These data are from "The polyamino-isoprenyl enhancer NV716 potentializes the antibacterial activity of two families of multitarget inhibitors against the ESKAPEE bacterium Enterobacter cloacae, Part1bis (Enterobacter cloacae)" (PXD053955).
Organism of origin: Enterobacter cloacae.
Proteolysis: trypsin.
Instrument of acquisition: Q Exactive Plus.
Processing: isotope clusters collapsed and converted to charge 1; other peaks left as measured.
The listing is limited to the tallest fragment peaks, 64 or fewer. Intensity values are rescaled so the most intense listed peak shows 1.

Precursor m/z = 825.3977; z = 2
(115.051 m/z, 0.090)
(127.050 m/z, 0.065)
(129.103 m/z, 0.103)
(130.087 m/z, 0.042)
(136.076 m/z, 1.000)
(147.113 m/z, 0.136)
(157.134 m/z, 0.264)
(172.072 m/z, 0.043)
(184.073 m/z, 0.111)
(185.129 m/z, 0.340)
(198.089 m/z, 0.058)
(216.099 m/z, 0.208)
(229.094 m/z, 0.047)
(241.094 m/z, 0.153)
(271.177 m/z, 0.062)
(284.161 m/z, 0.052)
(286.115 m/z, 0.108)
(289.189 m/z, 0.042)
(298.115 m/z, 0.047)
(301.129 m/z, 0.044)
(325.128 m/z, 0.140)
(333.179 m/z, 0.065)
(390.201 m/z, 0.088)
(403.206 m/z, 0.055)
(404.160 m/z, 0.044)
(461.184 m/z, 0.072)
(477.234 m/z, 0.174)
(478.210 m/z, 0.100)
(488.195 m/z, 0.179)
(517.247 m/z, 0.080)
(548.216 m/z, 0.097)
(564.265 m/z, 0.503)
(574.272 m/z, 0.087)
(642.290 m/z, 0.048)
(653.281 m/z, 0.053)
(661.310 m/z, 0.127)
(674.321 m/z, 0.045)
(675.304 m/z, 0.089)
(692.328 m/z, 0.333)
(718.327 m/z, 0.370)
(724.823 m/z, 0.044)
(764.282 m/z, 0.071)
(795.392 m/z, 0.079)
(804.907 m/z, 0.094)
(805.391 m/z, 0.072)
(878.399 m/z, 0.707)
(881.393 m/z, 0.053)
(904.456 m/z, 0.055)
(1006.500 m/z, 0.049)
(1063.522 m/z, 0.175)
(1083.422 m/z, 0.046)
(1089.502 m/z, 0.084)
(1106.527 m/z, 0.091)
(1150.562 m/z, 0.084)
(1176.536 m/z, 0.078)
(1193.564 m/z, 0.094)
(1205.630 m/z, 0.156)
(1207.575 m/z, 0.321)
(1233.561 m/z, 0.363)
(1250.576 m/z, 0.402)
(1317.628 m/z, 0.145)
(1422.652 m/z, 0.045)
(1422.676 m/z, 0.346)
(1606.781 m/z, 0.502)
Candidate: LASQGSGK[+43.0058]WQSSGGEK (moderate)
Observed mass: 1648.781 Da
Fragment assignments: 147.11 y1+ | 333.18 y3+ | 390.20 y4+ | 477.23 y5+ | 564.27 y6+ | 692.33 y7+ | 878.40 y8+ | 1106.53 y10+ | 1193.56 y11+ | 1250.58 y12+ | 185.13 b2+ | 1317.63 b13+ | 129.10 y1-H2O+ | 130.09 y1-NH3+ | 674.32 y7-H2O+ | 675.30 y7-NH3+ | 1089.50 y10-NH3+ | 1176.54 y11-NH3+ | 1233.56 y12-NH3+ | 724.82 y14-NH3++ | 157.13 a2+ | 115.05 int. GG | 198.09 int. SQ-H2O | 216.10 int. SQ